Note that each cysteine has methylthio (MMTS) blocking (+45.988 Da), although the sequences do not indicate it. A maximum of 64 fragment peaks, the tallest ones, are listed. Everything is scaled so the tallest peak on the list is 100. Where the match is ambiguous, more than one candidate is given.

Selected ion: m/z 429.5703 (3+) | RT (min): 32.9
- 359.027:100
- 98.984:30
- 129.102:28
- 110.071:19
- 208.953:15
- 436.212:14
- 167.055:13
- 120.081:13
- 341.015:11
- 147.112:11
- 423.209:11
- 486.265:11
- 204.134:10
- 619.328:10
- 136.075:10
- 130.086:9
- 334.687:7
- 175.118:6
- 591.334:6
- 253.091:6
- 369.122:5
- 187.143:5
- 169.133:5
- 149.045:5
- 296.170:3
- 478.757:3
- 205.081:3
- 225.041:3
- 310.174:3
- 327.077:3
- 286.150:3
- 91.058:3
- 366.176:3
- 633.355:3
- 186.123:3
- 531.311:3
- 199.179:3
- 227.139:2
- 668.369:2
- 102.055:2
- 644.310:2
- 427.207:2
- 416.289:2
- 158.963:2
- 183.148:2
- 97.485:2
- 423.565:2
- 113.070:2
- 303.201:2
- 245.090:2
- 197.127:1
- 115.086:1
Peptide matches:
1. ERHPVHDIVGK - 99%
Modified residues: none
Molecular formula: C56H91N19O16
Precursor mass error: -0.0 ppm
Bonds covered: 8 of 10
From protein: Uncharacterized protein TRE1 (TRE1, Q08919)
Residues: 400-410
Annotation:
- 359.027:100 (?)
- 98.984:30 (?)
- 129.102:28 (y1-H2O+)
- 110.071:19 (imm. H)
- 208.953:15 (?)
- 436.212:14 (b7++)
- 167.055:13 (?)
- 120.081:13 (?)
- 341.015:11 (?)
- 147.112:11 (y1+)
- 423.209:11 (b3+)
- 486.265:11 (?)
- 204.134:10 (y2+)
- 619.328:10 (b5+)
- 136.075:10 (?)
- 130.086:9 (y1-NH3+)
- 334.687:7 (y6++)
- 175.118:6 (?)
- 591.334:6 (a5+)
- 253.091:6 (?)
- 369.122:5 (?)
- 187.143:5 (?)
- 169.133:5 (?)
- 149.045:5 (?)
- 296.170:3 (?)
- 478.757:3 (?)
- 205.081:3 (?)
- 225.041:3 (?)
- 310.174:3 (?)
- 327.077:3 (?)
- 286.150:3 (b2+)
- 91.058:3 (?)
- 366.176:3 (internal HDI)
- 633.355:3 (?)
- 186.123:3 (y2-H2O+)
- 531.311:3 (y5+)
- 199.179:3 (?)
- 227.139:2 (?)
- 668.369:2 (y6+)
- 102.055:2 (a1+)
- 644.310:2 (?)
- 427.207:2 (b7-H2O++)
- 416.289:2 (y4+)
- 158.963:2 (?)
- 183.148:2 (?)
- 97.485:2 (?)
- 423.565:2 (prec-H2O+++)
- 113.070:2 (?)
- 303.201:2 (y3+)
- 245.090:2 (?)
- 197.127:1 (?)
- 115.086:1 (?)

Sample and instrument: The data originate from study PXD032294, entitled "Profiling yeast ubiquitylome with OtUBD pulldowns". Organism of origin: Saccharomyces cerevisiae. Conditions of this sample: material: whole cell lysate, affinity pulldown eluate; medium: YPD; time: mid-exponential phase. Enzyme used for proteolysis: trypsin. The experiment used Q Exactive as its mass spectrometer.